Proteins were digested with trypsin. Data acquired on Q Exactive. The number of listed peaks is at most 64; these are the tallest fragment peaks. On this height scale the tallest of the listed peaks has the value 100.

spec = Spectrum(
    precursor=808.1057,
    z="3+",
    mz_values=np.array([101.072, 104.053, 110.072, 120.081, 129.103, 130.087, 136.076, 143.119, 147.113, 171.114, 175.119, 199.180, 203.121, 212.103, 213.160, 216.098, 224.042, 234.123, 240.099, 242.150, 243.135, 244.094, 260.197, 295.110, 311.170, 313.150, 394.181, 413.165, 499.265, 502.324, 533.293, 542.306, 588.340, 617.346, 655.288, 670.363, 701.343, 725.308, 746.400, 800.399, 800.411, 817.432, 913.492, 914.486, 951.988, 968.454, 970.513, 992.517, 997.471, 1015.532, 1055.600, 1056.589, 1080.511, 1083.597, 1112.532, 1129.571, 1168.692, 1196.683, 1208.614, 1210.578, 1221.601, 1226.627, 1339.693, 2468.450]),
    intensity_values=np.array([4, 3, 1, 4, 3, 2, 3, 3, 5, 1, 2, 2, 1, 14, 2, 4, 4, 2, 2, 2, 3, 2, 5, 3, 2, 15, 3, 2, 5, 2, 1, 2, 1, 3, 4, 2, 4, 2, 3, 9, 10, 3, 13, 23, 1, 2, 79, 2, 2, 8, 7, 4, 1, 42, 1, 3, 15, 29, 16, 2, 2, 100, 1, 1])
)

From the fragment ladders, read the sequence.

The neutral mass is 2421.295 Da for the 3+ precursor at m/z 808.1057.

y ladder, read from the C-terminal end, beginning with water plus a proton (19.018):
y1 147.113: +128.095 = K
y2 260.197: +113.084 = L/I
y4 502.324: +242.127 = possibly E + L/I, or K + N
y5 617.346: +115.022 = D
y6 746.400: +129.054 = E
y7 817.432: +71.032 = A
y8 914.486: +97.054 = P
y9 1015.532: +101.046 = T
y10 1129.571: +114.039 = N
y11 1226.627: +97.056 = P
Between the last y ion and the whole peptide (MH+): 1195.68 = residues not identified by this step

Reading from the N-terminal end, the b series starts at a proton (1.007):
b? 701.343: +700.336 = residues not identified by this step
b? 800.411: +99.068 = V
b? 913.492: +113.081 = L/I
b? 970.513: +57.021 = G
b? 1083.597: +113.084 = L/I
b? 1196.683: +113.086 = L/I

These steps get as far as [700.336]VLGLLPNTPAED[242.127]LK, leaving the gaps open. L stands for leucine or isoleucine, which have the same mass.

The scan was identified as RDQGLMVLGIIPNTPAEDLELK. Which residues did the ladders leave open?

700.336 = RDQGLM (calculated 700.333)
242.127 = LE (calculated 242.127)
Peptide mass: 2421.294 Da (calculated).

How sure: 99%
Fragment ions:
- 101.07: immonium Q
- 104.05: immonium M
- 129.10: y1-H2O
- 130.09: y1-NH3
- 143.12: int(GL-CO)
- 147.11: y1
- 171.11: int(GL)
- 212.10: int(PN)
- 213.16: int(VL)
- 216.10: int(NT)
- 243.14: int(LE)
- 244.09: int(DQ)
- 260.20: y2
- 313.15: int(PNT)
- 413.17: int(PAED)
- 499.27: y9-H2O^2+
- 502.32: y4
- 533.29: b10-H2O^2+
- 542.31: b10^2+
- 617.35: y5
- 670.36: y12^2+
- 701.34: b6
- 746.40: y6
- 800.40: y7-NH3
- 800.41: b7
- 817.43: y7
- 913.49: b8
- 914.49: y8
- 951.99: b18-H2O^2+
- 970.51: b9
- 1015.53: y9
- 1055.60: a10
- 1083.60: b10
- 1129.57: y10
- 1168.69: a11
- 1196.68: b11
- 1208.61: y11-H2O
- 1226.63: y11